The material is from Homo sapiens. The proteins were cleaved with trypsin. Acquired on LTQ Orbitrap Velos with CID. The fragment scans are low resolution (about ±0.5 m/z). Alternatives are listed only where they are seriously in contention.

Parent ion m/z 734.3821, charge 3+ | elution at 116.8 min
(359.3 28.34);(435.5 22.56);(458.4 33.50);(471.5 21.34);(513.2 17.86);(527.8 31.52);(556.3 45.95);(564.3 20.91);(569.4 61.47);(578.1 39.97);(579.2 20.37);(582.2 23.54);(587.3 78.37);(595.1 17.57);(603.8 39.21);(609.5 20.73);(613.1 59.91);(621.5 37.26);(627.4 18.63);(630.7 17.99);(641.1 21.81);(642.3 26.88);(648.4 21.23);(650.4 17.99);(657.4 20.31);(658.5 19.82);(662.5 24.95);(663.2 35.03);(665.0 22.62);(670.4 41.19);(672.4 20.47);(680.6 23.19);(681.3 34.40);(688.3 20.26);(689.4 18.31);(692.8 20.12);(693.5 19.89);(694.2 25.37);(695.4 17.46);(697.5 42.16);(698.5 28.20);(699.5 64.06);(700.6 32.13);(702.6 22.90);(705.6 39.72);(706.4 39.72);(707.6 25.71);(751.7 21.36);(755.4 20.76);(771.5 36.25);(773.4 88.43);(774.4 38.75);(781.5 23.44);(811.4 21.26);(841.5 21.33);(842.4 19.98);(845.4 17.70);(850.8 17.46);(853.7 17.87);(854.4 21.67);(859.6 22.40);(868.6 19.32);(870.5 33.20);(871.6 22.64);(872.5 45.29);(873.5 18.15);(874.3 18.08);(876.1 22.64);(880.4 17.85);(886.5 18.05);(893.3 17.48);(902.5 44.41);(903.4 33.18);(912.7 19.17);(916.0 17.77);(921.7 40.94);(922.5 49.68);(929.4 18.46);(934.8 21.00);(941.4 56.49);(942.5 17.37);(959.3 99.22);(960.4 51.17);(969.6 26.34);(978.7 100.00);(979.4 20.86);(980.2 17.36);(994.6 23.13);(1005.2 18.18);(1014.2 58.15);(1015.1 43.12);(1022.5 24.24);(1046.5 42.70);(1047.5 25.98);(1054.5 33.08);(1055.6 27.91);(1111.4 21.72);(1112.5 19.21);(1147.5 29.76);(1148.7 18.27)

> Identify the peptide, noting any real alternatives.
C[Carbamidomethyl]PIKEEIALTSGEWEVLAR - 0.99

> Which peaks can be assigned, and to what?
b17^2	978.7
y8	959.3
y6	773.4
y5	587.3
b18^2	1014.2
b8	941.4
y8 iso1	960.4
b15^2	872.5
y7	902.5
y9	1046.5
b10^2	578.1
y6 iso1	774.4
y18^3	681.3
y4	458.4
b7	870.5
b9	1054.5
b9^2	527.8
y10	1147.5
y3	359.3
b9 iso1	1055.6
y9 iso1	1047.5
b7 iso1	871.6
y6-H2O	755.4
y10 iso1	1148.7
y11^2	630.7
b12^2	650.4
y16^2	916.0

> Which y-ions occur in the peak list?
y3, y4, y5, y6, y7, y8, y9, y10, y11, y16 and y18.